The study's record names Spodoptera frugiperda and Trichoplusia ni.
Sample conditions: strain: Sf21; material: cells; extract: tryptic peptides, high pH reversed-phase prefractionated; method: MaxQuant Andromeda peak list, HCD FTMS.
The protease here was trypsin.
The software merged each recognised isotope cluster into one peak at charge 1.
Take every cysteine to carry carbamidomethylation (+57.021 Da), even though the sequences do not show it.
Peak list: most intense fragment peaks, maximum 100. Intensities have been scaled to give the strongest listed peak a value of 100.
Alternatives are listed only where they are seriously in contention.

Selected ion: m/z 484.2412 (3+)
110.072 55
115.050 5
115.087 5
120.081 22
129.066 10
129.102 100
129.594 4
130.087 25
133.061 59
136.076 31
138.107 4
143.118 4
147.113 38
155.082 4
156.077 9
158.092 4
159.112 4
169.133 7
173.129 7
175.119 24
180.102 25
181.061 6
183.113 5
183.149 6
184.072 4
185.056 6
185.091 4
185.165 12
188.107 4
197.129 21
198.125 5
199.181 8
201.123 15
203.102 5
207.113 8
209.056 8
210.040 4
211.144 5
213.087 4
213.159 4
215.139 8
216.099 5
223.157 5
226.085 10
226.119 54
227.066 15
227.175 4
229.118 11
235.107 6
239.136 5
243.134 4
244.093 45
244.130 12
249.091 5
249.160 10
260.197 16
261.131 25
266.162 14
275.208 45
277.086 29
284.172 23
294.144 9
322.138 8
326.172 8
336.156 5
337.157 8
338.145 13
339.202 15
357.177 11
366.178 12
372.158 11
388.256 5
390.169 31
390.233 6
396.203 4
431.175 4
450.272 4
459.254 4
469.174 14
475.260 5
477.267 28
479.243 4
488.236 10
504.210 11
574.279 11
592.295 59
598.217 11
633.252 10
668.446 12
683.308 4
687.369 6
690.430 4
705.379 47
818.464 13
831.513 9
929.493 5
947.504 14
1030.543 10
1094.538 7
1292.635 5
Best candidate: DQIM(ox)EIIDSDKK
Est. probability: 99%
Competing matches: none found
Modified residues: oxidation on M4; Elemental formula: C60H103N15O24S; Calculated mass: 1449.7021 Da; Mass error: -0.2 ppm; Matched intensity: 42%; Bond coverage: 10 of 11; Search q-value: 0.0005; Observed mass: 1449.702 Da; Order not shown by the fragments: D1-Q2
Assigned peaks: 129.102 (y1-H2O+) | 129.594 (y2-NH3++) | 130.087 (y1-NH3+) | 138.107 (y2++) | 147.113 (y1+) | 216.099 (a2+) | 226.085 (b2-H2O+) | 227.066 (b2-NH3+) | 239.136 (y4++) | 244.093 (b2+) | 275.208 (y2+) | 357.177 (b3+) | 372.158 (int IM(ox)E-H2O) | 390.169 (int IM(ox)E) | 390.233 (y3+) | 431.175 (int IDSD) | 459.254 (y4-H2O+) | 477.267 (y4+) | 504.210 (b4+) | 574.279 (y5-H2O+) | 592.295 (y5+) | 633.252 (b5+) | 687.369 (y6-H2O+) | 705.379 (y6+) | 818.464 (y7+) | 929.493 (y8-H2O+) | 947.504 (y8+) | 1030.543 (y9-CH4SO+) | 1094.538 (y9+)